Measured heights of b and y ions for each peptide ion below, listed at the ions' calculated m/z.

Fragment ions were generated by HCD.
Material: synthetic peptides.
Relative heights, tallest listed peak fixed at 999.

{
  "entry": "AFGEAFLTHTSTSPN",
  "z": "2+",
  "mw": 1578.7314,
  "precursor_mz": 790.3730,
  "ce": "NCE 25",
  "mz_values": [133.061, 219.113, 230.114, 276.134, 317.146, 405.177, 476.214, 606.273, 623.282, 681.320, 736.366, 743.332, 844.380, 957.464, 974.473, 1075.521, 1104.532, 1162.553, 1175.569, 1263.600, 1304.612, 1350.632, 1361.633],
  "intensity_values": [20, 90, 999, 50, 160, 80, 50, 20, 40, 10, 20, 40, 70, 70, 20, 20, 80, 20, 70, 40, 10, 150, 50],
  "annotation": ["y1", "b2", "y2", "b3", "y3", "b4", "b5", "y6", "b6", "y13++", "b7", "y7", "y8", "y9", "b9", "b10", "y10", "b11", "y11", "b12", "y12", "b13", "y13"]
}

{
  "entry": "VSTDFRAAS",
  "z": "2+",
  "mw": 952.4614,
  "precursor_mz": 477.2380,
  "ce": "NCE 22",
  "mz_values": [106.050, 177.087, 187.108, 288.155, 333.664, 384.188, 389.198, 403.182, 404.225, 424.717, 427.704, 551.294, 666.321, 706.352, 767.368, 777.389, 848.426, 854.400],
  "intensity_values": [50, 30, 549, 10, 10, 240, 20, 50, 60, 110, 110, 270, 310, 30, 999, 50, 50, 639],
  "annotation": ["y1", "y2", "b2", "b3", "y6++", "y7++", "b7++", "b4", "y4", "b8++", "y8++", "y5", "y6", "b6", "y7", "b7", "b8", "y8"]
}

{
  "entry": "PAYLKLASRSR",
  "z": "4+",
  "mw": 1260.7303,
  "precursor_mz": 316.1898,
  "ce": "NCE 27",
  "mz_values": [169.097, 175.119, 230.473, 253.146, 262.151, 288.664, 310.866, 332.160, 345.206, 365.221, 388.900, 409.254, 445.245, 465.796, 505.284, 547.327, 689.405],
  "intensity_values": [340, 40, 30, 30, 30, 509, 30, 310, 999, 110, 160, 490, 40, 549, 20, 120, 20],
  "annotation": ["b2", "y1", "y6+++", "y4++", "y2", "y5++", "y8+++", "b3", "y6++", "y9+++", "y10+++", "y7++", "b4", "y8++", "y4", "y9++", "y6"]
}

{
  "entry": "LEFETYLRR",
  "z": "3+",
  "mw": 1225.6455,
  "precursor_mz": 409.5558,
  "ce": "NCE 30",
  "mz_values": [175.119, 243.134, 331.220, 354.711, 419.233, 444.304, 492.767, 557.288, 607.367, 708.415, 837.458],
  "intensity_values": [130, 100, 10, 150, 120, 10, 999, 699, 10, 30, 20],
  "annotation": ["y1", "b2", "y2", "y5++", "y6++", "y3", "y7++", "y8++", "y4", "y5", "y6"]
}

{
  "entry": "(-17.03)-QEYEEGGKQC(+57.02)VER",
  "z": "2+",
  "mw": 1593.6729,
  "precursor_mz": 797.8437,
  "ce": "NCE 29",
  "mz_values": [175.119, 241.082, 304.162, 403.230, 404.145, 410.211, 438.721, 467.232, 531.753, 533.188, 563.261, 596.275, 662.230, 677.806, 691.319, 719.252, 742.328, 776.273, 819.414, 876.436, 904.368, 933.457, 1032.427, 1062.500, 1191.542, 1291.526, 1354.606, 1420.568],
  "intensity_values": [440, 100, 280, 180, 679, 50, 90, 519, 609, 320, 519, 340, 60, 430, 659, 40, 20, 30, 200, 320, 10, 999, 80, 420, 110, 20, 20, 40],
  "annotation": ["y1", "b2", "y2", "y3", "b3", "y6++", "y7++", "y8++", "y9++", "b4", "y4", "y10++", "b5", "y11++", "y5", "b6", "y12++", "b7", "y6", "y7", "b8", "y8", "b9", "y9", "y10", "b11", "y11", "b12"]
}

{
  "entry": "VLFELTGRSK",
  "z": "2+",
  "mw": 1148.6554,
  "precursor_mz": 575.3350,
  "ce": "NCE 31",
  "mz_values": [147.113, 213.160, 234.145, 331.203, 360.228, 390.246, 395.725, 447.267, 469.259, 489.271, 525.801, 548.315, 602.355, 661.399, 790.442, 916.525, 937.510, 1050.594],
  "intensity_values": [30, 450, 30, 40, 100, 10, 40, 180, 579, 90, 260, 420, 20, 549, 480, 30, 999, 70],
  "annotation": ["y1", "b2", "y2", "y6++", "b3", "y3", "y7++", "y4", "y8++", "b4", "y9++", "y5", "b5", "y6", "y7", "b8", "y8", "y9"]
}

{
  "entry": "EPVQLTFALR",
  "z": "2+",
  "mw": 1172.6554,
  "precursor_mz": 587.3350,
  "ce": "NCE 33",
  "mz_values": [175.119, 227.103, 288.203, 304.182, 326.171, 359.240, 454.230, 506.309, 522.814, 607.356, 720.440, 848.499, 947.567, 1044.620],
  "intensity_values": [160, 50, 80, 20, 50, 160, 30, 330, 70, 999, 859, 609, 270, 20],
  "annotation": ["y1", "b2", "y2", "y5++", "b3", "y3", "b4", "y4", "y9++", "y5", "y6", "y7", "y8", "y9"]
}